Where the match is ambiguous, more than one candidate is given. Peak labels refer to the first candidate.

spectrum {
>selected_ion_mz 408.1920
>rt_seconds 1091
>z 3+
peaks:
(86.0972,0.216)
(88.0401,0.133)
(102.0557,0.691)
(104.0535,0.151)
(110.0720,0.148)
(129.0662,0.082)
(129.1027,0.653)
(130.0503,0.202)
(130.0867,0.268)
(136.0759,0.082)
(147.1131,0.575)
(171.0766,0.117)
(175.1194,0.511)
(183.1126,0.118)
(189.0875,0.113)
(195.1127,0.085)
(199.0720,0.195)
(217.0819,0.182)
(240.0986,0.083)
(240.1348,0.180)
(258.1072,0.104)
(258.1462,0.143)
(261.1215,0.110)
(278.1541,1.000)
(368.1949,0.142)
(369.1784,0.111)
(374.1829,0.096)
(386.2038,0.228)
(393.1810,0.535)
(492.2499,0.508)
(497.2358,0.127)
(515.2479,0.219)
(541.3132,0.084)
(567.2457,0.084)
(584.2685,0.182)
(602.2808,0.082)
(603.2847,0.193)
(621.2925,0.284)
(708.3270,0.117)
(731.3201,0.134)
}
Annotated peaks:
mz,ion
147.11,y1
278.15,y2
393.18,y3
492.25,y4
621.29,y5
708.33,y6
258.15,b2
386.20,b3
515.25,b4
602.28,b5
731.32,b6
129.10,y1-H2O
130.09,y1-NH3
603.28,y5-H2O
240.13,b2-H2O
368.19,b3-H2O
369.18,b3-NH3
497.24,b4-H2O
584.27,b5-H2O
189.09,int ES-CO
199.07,int ES-H2O
217.08,int ES
240.10,int EQ-H2O
258.11,int EQ
88.04,Imm-D
102.06,Imm-E
104.05,Imm-M
Peptide call: KEQESEVDMK (confidence 0.99)
Molecular formula: C49H83N13O21S | Mass error: -0.4 ppm | Source protein: NADH dehydrogenase [ubiquinone] iron-sulfur protein 8, mitochondrial (Ndufs8, Q8K3J1) | Protein positions: 42-51 | Neutral mass: 1221.554 Da

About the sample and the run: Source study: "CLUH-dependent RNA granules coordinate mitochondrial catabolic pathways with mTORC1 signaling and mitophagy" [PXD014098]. The sample analysed here came from Mus musculus. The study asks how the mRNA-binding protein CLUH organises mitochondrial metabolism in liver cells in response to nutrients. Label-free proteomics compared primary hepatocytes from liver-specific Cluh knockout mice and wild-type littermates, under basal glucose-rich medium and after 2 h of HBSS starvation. For digestion, trypsin was used. Acquired on Q Exactive with HCD.